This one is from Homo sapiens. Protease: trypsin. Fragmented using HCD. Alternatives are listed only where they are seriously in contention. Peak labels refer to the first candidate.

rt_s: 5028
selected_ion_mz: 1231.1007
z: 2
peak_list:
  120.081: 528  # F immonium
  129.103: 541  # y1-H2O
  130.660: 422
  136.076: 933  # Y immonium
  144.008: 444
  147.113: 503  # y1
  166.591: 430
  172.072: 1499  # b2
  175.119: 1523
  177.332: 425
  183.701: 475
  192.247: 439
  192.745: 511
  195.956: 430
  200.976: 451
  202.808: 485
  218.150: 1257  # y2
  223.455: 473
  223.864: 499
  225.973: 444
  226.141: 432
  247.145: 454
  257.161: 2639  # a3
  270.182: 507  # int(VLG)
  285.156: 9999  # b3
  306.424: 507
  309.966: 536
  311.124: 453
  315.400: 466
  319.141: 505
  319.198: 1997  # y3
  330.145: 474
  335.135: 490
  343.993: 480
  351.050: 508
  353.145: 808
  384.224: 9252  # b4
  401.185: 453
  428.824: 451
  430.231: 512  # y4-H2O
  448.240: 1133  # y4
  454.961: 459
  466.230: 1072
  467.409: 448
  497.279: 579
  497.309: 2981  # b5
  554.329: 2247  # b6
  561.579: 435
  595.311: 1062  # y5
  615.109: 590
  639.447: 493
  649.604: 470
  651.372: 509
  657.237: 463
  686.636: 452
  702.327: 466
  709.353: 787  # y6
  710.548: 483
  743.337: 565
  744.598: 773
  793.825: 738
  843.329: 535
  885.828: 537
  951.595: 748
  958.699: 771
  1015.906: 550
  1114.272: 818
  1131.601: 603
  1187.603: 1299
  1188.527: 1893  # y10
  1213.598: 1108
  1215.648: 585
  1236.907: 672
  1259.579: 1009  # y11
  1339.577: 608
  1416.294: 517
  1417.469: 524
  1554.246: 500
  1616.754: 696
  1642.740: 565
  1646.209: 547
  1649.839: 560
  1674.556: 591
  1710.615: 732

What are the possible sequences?
(carb)-GALVLGYEGWLAGYQMNFETAK
Match confidence: very high, 99%

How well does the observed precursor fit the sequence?
Since the calculated m/z is 1231.0965, the error works out to +3.4 ppm.

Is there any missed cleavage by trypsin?
None.

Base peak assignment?
m/z 285.156 is labelled b3, which refers to the first 3 residues (GAL), charge 1+.

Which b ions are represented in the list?
b2, b3, b4, b5 and b6.